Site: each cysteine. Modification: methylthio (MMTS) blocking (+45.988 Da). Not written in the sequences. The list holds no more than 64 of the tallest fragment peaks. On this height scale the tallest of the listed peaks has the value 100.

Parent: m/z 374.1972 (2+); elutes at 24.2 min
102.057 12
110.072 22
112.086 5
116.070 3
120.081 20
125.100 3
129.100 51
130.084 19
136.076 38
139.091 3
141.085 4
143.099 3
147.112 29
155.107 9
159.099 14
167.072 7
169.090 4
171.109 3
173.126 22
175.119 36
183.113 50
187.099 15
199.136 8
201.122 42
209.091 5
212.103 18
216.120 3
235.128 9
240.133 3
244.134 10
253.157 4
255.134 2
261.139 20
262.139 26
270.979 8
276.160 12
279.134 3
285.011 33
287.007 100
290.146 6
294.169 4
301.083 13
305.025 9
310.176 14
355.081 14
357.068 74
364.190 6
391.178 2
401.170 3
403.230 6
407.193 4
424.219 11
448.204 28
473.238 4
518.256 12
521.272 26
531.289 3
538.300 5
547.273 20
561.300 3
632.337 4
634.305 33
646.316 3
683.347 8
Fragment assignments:
129.100 → y(1)-H2O
130.084 → y(1)-NH3
147.112 → y(1)
173.126 → a(2)
183.113 → b(2)-H2O
201.122 → b(2)
262.139 → y(2)
391.178 → y(3)
448.204 → y(4)
547.273 → y(5)
634.305 → y(6)
Rank 1: LSVGEDK (0.99)
Mods: none | Formula: C31H54N8O13 | Calculated mass: 746.3810 Da | Precursor mass error: -1.6 ppm | Explained intensity: 32% | Residues the ladder does not order: none

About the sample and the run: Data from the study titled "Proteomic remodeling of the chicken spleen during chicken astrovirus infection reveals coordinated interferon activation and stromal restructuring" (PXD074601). The biological material was derived from Gallus gallus. Sample details: strain: specific-pathogen-free White Leghorn; material: spleen; time: 4 days post-infection. The digest was prepared with trypsin. Measurements were performed with Q Exactive as the instrument.